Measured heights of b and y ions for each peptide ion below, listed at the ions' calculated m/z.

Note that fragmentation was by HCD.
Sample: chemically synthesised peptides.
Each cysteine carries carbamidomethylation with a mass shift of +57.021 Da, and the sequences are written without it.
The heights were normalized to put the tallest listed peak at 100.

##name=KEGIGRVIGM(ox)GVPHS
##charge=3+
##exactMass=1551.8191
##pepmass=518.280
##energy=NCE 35
m/z	int [%]	annotation
106.0499	19	y1
243.1088	35	y2
258.1448	8	b2
315.1663	1	b3
321.1901	3	b6^2+
322.1471	41	y6^2+
340.1616	100	y3
370.7243	1	b7^2+
427.2664	3	b8^2+
428.2504	1	b4
455.7771	5	b9^2+
485.2718	6	b5
496.2514	4	y5
529.2948	9	b10^2+
557.8055	29	b11^2+
563.2953	6	y11^2+
607.3397	31	b12^2+
619.8373	3	y12^2+
648.3481	24	y13^2+
655.8661	3	b13^2+
700.3083	4	y7
712.8694	17	y14^2+
1057.5823	6	b10
$$$$

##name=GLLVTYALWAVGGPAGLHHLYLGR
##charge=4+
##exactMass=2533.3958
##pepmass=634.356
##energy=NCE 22
m/z	int [%]	annotation
171.1128	13	b2
284.1969	24	b3
383.2653	13	b4
430.9070	3	y12^3+
449.9142	3	y13^3+
482.9370	11	y14^3+
484.3130	6	b5
506.6160	3	y15^3+
568.6425	13	y16^3+
606.3372	2	y17^3+
617.3462	15	y11^2+
630.0162	3	y18^3+
645.8569	19	y12^2+
674.3677	100	y13^2+
684.3707	24	y19^3+
718.0532	50	y20^3+
723.9019	34	y14^2+
751.0760	47	y21^3+
759.4204	44	y15^2+
788.7707	32	y22^3+
831.4974	3	b8
852.4601	26	y16^2+
909.0021	8	y17^2+
944.5207	10	y18^2+
1017.5768	3	b9
1076.5762	3	y20^2+
1088.6139	8	b10
$$$$

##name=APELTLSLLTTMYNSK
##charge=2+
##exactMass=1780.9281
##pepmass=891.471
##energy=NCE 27
m/z	int [%]	annotation
147.1128	5	y1
169.0972	16	b2
234.1448	8	y2
298.1397	38	b3
348.1878	14	y3
411.2238	24	b4
511.2511	17	y4
512.2715	21	b5
625.3555	19	b6
642.2916	18	y5
712.3876	9	b7
743.3392	20	y6
825.4716	13	b8
844.3869	61	y7
855.9528	21	y15^2+
938.5557	8	b9
957.4710	58	y8
1039.6034	2	b10
1070.5551	38	y9
1157.5870	100	y10
1270.6711	57	y11
1271.6915	10	b12
1371.7189	62	y12
1484.8029	18	y13
1613.8455	13	y14
$$$$

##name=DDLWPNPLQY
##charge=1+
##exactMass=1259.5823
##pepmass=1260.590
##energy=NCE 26
m/z	int [%]	annotation
310.1397	4	y2
344.1452	6	b3
520.2766	39	y4
530.2245	10	b4
627.2773	3	b5
634.3195	2	y5
731.3723	100	y6
741.3203	4	b6
838.3730	1	b7
917.4516	11	y7
951.4570	8	b8
1079.5156	7	b9
$$$$

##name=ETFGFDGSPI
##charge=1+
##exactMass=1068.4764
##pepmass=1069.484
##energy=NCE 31
m/z	int [%]	annotation
132.1019	2	y1
229.1547	100	y2
231.0975	5	b2
316.1867	7	y3
378.1660	4	b3
435.1874	11	b4
582.2559	5	b5
697.2828	6	b6
841.3363	5	b8
$$$$

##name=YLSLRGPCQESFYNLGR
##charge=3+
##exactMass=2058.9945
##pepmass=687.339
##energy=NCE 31
m/z	int [%]	annotation
175.1190	2	y1
232.1404	3	y2
277.1547	10	b2
345.2245	2	y3
364.1867	2	b3
459.2674	7	y4
602.7926	2	b10^2+
622.3307	16	y5
633.3719	3	b5
690.3933	1	b6
769.3992	10	y6
792.3728	5	y13^2+
848.9149	6	y14^2+
856.4312	18	y7
892.4308	100	y15^2+
947.4767	2	b8
948.9729	14	y16^2+
985.4738	7	y8
1075.5353	2	b9
1113.5323	2	y9
1204.5779	1	b10
1427.6372	1	y12
$$$$